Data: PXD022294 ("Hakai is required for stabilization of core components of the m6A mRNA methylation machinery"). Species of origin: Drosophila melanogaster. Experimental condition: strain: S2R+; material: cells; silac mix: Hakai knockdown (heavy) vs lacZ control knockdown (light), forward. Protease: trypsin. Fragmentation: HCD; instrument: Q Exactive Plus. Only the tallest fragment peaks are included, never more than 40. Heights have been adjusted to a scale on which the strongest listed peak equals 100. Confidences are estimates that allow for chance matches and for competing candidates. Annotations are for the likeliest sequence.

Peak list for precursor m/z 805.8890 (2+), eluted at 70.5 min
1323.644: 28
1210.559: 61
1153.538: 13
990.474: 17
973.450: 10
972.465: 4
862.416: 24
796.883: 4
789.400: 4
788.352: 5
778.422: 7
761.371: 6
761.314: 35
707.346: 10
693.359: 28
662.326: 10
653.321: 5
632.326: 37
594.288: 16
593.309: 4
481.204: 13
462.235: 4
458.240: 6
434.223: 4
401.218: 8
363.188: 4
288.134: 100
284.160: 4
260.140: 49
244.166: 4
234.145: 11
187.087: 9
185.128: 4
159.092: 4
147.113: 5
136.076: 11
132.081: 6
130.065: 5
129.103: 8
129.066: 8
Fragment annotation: 129.103 (y1-H2O), 136.076 (imm. Y), 147.113 (y1), 159.092 (imm. W), 234.145 (y2), 260.140 (a2), 288.134 (b2), 363.188 (y3), 401.218 (b3), 434.223 (y4), 458.240 (b4), 462.235 (IGYQ internal), 632.326 (y6), 653.321 (y12-H2O++), 662.326 (y12++), 761.371 (y7), 796.883 (precursor-H2O++), 862.416 (y8), 972.465 (y9-H2O), 973.450 (y9-NH3), 990.474 (y9), 1153.538 (y10), 1210.559 (y11), 1323.644 (y12)
Possible sequences:
1. TWIGYQTEPTAESK, very strong
Calculated monoisotopic mass: 1609.7624 Da | Precursor error: +0.6 ppm | Bond coverage: 11 of 13 | Precursor neutral mass: 1609.763 Da | Order taken from the database: T1-W2, P9-T10